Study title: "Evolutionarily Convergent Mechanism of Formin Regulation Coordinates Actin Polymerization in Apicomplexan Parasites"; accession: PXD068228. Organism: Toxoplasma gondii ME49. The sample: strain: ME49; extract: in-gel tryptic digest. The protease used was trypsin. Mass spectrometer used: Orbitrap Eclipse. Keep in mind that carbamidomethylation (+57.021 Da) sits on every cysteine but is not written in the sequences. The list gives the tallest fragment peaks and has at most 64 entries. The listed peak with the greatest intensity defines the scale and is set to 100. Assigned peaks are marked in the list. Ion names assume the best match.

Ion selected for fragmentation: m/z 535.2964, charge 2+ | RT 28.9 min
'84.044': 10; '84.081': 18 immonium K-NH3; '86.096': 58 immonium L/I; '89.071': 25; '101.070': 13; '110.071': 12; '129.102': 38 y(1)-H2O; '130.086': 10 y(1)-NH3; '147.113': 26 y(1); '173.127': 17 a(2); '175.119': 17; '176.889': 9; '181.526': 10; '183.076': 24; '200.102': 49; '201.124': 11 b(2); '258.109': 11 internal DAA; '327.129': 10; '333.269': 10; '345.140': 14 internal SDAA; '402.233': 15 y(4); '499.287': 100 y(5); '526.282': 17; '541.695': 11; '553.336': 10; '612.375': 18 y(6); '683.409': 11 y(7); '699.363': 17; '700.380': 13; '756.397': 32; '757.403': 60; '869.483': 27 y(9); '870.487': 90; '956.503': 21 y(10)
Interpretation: LSDAALPPASK (0.99)
Mass error: -3.1 ppm | Explained intensity: 47% | Backbone bonds with an ion: 7 of 10 | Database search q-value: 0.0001 | Source protein: RNA cytidine acetyltransferase (TGME49_218610, S8EUM7) | Residues: 559-569 | Taxon: Toxoplasma gondii | Measured neutral mass: 1068.578 Da